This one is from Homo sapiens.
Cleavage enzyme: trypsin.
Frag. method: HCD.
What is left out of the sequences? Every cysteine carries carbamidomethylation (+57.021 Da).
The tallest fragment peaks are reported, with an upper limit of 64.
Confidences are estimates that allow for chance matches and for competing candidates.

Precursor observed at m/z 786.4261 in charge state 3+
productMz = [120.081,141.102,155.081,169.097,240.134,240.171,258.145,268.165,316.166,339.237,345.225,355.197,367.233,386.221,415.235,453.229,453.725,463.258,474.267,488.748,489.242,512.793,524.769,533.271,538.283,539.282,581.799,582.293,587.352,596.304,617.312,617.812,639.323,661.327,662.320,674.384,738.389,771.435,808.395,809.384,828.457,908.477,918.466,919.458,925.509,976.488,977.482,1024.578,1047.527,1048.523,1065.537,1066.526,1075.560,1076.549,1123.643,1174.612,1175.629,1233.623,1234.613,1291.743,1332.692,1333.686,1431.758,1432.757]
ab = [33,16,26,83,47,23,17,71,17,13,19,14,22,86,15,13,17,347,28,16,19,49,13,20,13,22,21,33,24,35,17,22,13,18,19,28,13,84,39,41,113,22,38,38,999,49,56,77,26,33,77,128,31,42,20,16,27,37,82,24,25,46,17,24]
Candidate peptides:
1. VSAPPSGPPQFPAVVPGPSLEVAR picked at isotope +1	highly likely
PTMs: none; Molecular formula: C108H170N28O31; Protein match: NF-kappa-B inhibitor delta (NFKBID, Q8NI38); Residues: 8-31; Observed mass: 2356.256 Da (M+1 peak); Order not shown by the fragments: V1-A3, P5-S6, P8-Q10, P12-A13, V22-R24
Peak annotations:
| m/z | ion |
|---|---|
| 120.081 | imm(F) |
| 155.081 | internal GP |
| 169.097 | b2-H2O |
| 240.134 | b3-H2O |
| 258.145 | b3 |
| 268.165 | internal PAV |
| 316.166 | internal FPA |
| 345.225 | y3 |
| 355.197 | b4 |
| 367.233 | internal PAVV |
| 386.221 | y7++ |
| 415.235 | internal FPAV |
| 463.258 | y9++ |
| 474.267 | y4 |
| 512.793 | y10++ |
| 533.271 | internal PPSGPP |
| 539.282 | b6 |
| 587.352 | y5 |
| 596.304 | b7 |
| 674.384 | y6 |
| 771.435 | y7 |
| 828.457 | y8 |
| 908.477 | y9-NH3 |
| 918.466 | b10 |
| 925.509 | y9 |
| 1024.578 | y10 |
| 1047.527 | b11-H2O |
| 1048.523 | b11-H2O isotope |
| 1065.537 | b11 |
| 1123.643 | y11 |
| 1233.623 | b13 |
| 1291.743 | y13 |
| 1332.692 | b14 |
| 1333.686 | b14 isotope |
| 1431.758 | b15 |
| 1432.757 | b15 isotope |